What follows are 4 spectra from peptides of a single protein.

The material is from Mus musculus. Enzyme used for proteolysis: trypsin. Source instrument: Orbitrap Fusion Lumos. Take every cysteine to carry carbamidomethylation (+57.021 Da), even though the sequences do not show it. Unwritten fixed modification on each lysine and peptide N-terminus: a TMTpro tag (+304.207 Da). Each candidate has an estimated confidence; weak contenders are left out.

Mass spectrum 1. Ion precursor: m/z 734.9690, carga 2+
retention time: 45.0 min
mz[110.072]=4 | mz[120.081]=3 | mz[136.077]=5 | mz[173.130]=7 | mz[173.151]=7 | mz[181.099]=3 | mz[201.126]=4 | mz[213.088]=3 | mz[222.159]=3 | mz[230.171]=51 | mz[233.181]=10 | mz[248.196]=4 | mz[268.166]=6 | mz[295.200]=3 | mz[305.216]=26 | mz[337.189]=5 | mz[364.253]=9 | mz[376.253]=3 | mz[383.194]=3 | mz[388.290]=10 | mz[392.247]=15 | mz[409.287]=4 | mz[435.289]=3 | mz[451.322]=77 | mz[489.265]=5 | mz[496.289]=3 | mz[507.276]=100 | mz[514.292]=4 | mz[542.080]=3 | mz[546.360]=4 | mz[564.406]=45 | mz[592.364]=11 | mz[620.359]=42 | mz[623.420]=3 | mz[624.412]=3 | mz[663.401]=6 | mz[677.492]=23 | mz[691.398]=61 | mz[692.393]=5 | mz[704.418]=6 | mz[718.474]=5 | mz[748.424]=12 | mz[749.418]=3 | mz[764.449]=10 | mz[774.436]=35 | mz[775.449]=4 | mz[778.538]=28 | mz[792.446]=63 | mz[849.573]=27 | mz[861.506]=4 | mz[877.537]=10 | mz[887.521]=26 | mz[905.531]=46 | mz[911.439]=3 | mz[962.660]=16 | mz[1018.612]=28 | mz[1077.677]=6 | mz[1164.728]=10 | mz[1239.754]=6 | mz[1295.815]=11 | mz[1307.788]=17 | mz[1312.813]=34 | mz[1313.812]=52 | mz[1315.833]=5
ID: SDIATLLK (99%)
What each peak is: 305.216 = intact tag; 364.253 = a1+; 392.247 = b1+; 451.322 = y1+; 489.265 = b2-H2O+; 507.276 = b2+; 564.406 = y2+; 592.364 = a3+; 620.359 = b3+; 663.401 = a4+; 677.492 = y3+; 691.398 = b4+; 764.449 = a5+; 774.436 = b5-H2O+; 778.538 = y4+; 792.446 = b5+; 849.573 = y5+; 877.537 = a6+; 887.521 = b6-H2O+; 905.531 = b6+; 962.660 = y6+; 1018.612 = b7+

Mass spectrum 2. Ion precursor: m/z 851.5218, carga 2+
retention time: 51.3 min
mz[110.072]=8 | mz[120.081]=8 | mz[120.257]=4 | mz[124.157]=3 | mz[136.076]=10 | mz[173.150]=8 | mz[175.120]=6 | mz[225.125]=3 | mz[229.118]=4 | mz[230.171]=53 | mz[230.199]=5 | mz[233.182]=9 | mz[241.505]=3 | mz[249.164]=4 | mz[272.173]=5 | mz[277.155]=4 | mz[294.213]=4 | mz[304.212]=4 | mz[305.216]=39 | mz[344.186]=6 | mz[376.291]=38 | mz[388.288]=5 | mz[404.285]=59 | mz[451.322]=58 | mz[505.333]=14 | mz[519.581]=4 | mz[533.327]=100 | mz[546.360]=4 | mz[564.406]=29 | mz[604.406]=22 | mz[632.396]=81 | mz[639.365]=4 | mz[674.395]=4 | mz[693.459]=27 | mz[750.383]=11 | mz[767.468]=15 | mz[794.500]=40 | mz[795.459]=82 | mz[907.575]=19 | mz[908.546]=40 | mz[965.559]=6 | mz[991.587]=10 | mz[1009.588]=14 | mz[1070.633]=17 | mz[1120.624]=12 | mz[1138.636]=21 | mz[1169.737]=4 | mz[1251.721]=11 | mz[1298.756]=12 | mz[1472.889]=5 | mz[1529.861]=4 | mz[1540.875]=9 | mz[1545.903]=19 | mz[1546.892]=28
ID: VEVYLTELK (99%)
What each peak is: 136.076 = immonium Y; 229.118 = internal EV; 277.155 = internal YL; 305.216 = intact tag; 376.291 = a1+; 404.285 = b1+; 451.322 = y1+; 505.333 = a2+; 533.327 = b2+; 564.406 = y2+; 604.406 = a3+; 632.396 = b3+; 767.468 = a4+; 794.500 = y4+; 795.459 = b4+; 907.575 = y5+; 908.546 = b5+; 991.587 = b6-H2O+; 1009.588 = b6+; 1120.624 = b7-H2O+; 1138.636 = b7+; 1251.721 = b8+; 1298.756 = y8+

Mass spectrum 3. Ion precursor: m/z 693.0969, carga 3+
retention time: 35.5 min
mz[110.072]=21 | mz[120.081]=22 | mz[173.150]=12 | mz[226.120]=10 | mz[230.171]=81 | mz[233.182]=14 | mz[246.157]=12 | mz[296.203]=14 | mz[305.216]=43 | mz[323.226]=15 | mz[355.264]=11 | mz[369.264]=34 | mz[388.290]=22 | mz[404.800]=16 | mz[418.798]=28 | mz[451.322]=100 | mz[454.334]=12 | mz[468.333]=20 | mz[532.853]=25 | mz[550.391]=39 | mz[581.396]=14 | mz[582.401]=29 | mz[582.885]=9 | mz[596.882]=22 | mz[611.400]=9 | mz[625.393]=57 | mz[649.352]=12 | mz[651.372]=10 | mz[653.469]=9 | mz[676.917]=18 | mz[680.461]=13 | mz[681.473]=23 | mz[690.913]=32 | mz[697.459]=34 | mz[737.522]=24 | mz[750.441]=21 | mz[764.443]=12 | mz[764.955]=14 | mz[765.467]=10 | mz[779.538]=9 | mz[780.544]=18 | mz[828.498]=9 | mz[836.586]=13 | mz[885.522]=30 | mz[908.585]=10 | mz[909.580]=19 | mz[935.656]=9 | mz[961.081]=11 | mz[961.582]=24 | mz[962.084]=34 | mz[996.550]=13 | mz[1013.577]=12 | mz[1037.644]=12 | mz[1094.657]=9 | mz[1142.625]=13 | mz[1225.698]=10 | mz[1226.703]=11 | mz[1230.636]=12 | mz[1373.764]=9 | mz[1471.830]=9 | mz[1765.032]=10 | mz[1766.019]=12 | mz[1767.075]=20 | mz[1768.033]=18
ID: KVVEQGMFVK (99%)
What each peak is: 120.081 = immonium F; 305.216 = intact tag; 369.264 = b1++; 418.798 = b2++; 451.322 = y1+; 468.333 = b3++; 532.853 = b4++; 550.391 = y2+; 596.882 = b5++; 625.393 = b6++; 690.913 = b7++; 697.459 = y3+; 737.522 = b1+; 764.443 = b8++; 828.498 = y4+; 836.586 = b2+; 885.522 = y5+; 935.656 = b3+; 996.550 = y6-NH3+; 1013.577 = y6+; 1142.625 = y7+

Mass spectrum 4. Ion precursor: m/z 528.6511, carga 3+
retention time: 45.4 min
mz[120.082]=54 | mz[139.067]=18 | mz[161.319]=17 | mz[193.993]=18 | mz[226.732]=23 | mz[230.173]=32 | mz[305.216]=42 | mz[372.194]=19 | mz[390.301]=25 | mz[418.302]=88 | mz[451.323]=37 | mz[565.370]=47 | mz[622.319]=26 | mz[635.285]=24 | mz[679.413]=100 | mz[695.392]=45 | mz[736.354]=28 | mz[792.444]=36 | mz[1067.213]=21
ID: IFNIPDEK (99%)
What each peak is: 120.082 = immonium F; 305.216 = intact tag; 390.301 = a1+; 418.302 = b1+; 451.323 = y1+; 565.370 = b2+; 679.413 = b3+; 695.392 = y3+; 792.444 = y4+

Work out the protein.
Ubiquitin carboxyl-terminal hydrolase 15 (Usp15, Q8R5H1).

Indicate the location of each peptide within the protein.
SDIATLLK (14-21), KVVEQGMFVK (116-125), VEVYLTELK (129-137), IFNIPDEK (168-175).

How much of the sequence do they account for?
35 out of 981 residues (4%).